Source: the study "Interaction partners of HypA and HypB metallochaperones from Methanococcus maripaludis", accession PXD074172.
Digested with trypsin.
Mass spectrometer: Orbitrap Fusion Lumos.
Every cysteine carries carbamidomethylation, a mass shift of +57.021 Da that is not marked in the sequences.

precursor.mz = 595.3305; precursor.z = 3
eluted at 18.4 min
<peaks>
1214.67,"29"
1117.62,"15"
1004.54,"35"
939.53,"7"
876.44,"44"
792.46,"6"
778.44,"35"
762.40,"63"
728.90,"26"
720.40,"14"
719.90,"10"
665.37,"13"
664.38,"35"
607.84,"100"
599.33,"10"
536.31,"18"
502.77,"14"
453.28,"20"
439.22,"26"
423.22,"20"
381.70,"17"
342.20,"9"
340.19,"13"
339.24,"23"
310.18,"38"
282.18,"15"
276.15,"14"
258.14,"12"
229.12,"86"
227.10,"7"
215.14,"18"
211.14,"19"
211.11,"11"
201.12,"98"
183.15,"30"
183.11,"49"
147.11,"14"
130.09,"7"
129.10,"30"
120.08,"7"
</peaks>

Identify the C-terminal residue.
Lysine [K].

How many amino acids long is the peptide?
It has 15 residues.

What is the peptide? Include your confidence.
EVVELPLKNPELFEK
Confidence: confident

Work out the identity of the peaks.
147.11: y(1), 276.15: y(2), 423.22: y(3), 536.31: y(4), 762.40: y(6), 381.70: y(6)^2, 876.44: y(7), 1004.54: y(8), 502.77: y(8)^2, 1117.62: y(9), 1214.67: y(10), 607.84: y(10)^2, 664.38: y(11)^2, 728.90: y(12)^2, 778.44: y(13)^2, 229.12: b(2), 129.10: y(1)-H2O, 130.09: y(1)-NH3, 258.14: y(2)-H2O, 599.33: y(10)-NH3^2, 719.90: y(12)-H2O^2, 720.40: y(12)-NH3^2, 211.11: b(2)-H2O, 310.18: b(3)-H2O, 439.22: b(4)-H2O, 201.12: a(2), 183.15: internal LP-CO, 211.14: internal LP, 227.10: internal PE, 339.24: internal PLK, 340.19: internal ELP, 342.20: internal VEL, 453.28: internal PLKN, 120.08: imm F

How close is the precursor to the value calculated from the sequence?
The mass error is -4.0 ppm, as the calculated m/z is 595.3329.

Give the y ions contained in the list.
y1, y2, y3, y4, y6, y7, y8, y9, y10, y11, y12 and y13.